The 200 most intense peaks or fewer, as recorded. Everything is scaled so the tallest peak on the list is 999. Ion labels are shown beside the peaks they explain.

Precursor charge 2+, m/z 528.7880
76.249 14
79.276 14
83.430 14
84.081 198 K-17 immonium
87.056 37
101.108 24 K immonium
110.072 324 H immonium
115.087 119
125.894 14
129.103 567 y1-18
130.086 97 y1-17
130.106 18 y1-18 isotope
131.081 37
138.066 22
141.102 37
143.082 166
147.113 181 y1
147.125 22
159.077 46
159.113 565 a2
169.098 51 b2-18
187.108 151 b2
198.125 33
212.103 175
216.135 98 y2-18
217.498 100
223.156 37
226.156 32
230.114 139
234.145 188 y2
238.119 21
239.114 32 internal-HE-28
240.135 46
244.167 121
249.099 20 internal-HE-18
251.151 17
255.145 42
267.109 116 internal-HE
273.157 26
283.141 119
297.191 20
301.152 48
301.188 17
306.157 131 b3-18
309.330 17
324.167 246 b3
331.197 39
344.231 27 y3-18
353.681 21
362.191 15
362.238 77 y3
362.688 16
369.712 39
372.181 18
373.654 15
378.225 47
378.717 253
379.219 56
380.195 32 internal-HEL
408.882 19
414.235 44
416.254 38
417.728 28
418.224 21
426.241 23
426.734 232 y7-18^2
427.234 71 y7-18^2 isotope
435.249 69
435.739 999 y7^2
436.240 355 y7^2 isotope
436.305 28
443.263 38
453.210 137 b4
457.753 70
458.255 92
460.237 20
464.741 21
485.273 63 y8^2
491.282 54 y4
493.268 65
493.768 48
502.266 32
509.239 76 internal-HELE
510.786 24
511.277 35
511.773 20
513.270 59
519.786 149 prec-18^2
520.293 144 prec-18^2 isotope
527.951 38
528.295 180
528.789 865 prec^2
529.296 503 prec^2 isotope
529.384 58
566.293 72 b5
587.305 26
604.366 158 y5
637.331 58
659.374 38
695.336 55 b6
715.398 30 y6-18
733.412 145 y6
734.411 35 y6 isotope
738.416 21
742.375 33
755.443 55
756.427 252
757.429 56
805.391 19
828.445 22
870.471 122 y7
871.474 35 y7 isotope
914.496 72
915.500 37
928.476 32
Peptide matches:
  SVHELEKSK - 0.99
PTMs: none
Matched intensity: 66%
Bonds covered: 8 of 8
Protein match: Myosin-9 (Myh9, Q8VDD5)
Residues whose order the peaks leave open: none

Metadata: The sample was sourced from Mus musculus. Conditions of this sample: strain: NRAS-mutated mouse melanoma cells; material: cultured melanoma cells; medium: HAM F-12 with 10% fetal bovine serum; extract: anti-ARAF immunoprecipitation, on-bead tryptic digest. Digestion of the proteins employed trypsin. Which instrument and fragmentation? Q Exactive HF-X and HCD.